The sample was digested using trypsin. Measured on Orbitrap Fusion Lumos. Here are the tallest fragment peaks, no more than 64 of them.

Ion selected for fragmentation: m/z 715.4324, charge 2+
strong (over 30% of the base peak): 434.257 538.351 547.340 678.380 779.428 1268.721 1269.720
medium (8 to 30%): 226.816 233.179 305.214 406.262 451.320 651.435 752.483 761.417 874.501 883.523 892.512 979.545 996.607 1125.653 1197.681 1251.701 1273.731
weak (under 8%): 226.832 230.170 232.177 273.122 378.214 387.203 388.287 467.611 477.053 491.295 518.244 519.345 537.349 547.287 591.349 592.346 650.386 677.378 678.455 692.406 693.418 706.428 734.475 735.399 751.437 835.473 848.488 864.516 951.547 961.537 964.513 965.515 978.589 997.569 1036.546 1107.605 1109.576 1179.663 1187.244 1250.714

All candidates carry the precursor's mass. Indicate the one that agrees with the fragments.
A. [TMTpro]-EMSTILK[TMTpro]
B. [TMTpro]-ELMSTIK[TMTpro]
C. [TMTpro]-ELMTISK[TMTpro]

C, sequence [TMTpro]-ELMTISK[TMTpro]. The matched b and y ions number 4 for A, 8 for B and 12 for C.

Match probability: 0.99
Identified fragments: 305.214 = whole tag, 406.262 = a1, 434.257 = b1, 451.320 = y1, 519.345 = a2, 538.351 = y2, 547.340 = b2, 650.386 = a3, 651.435 = y3, 678.380 = b3, 706.428 = parent-H2O 2+, 734.475 = y4-H2O, 751.437 = a4, 752.483 = y4, 761.417 = b4-H2O, 779.428 = b4, 864.516 = a5, 874.501 = b5-H2O, 883.523 = y5, 892.512 = b5, 951.547 = a6, 961.537 = b6-H2O, 978.589 = y6-H2O, 979.545 = b6, 996.607 = y6